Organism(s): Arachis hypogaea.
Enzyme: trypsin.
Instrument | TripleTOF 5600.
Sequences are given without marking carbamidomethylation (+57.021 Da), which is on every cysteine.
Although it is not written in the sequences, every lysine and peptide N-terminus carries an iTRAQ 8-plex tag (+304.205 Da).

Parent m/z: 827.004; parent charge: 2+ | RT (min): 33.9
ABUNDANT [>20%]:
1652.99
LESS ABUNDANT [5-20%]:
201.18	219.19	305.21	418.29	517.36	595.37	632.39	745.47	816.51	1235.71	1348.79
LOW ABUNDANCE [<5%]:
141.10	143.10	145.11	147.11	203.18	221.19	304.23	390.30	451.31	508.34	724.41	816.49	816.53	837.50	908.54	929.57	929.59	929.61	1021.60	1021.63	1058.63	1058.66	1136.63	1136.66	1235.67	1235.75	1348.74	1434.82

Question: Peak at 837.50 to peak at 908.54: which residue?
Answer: Delta = 71.04; match: alanine (A) (residue mass 71.04).

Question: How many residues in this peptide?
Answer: Residue count: 10.

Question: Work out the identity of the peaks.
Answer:
451.31	y1 +K
508.34	y2 +G
595.37	y3 +S
724.41	y4 +E
837.50	y5 +L
908.54	y6 +A
1021.63	y7 +L
1136.66	y8 +D
1235.71	y9 +V
418.29	b1 +L
517.36	b2 +V
632.39	b3 +D
745.47	b4 +L
816.51	b5 +A
929.59	b6 +L
1058.63	b7 +E
390.30	a1
1652.99	prec
305.21	intact tag

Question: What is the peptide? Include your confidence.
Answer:
1. LVDLALESGK: confident

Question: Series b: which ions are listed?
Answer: b1, b2, b3, b4, b5, b6 and b7.

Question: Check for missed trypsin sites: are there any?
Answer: None present.

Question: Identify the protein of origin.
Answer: 2,3-bisphosphoglycerate-independent phosphoglycerate mutase (Ahy_A04g018609, A0A445DE35), residues 101 to 110 (shared; other genes: 1).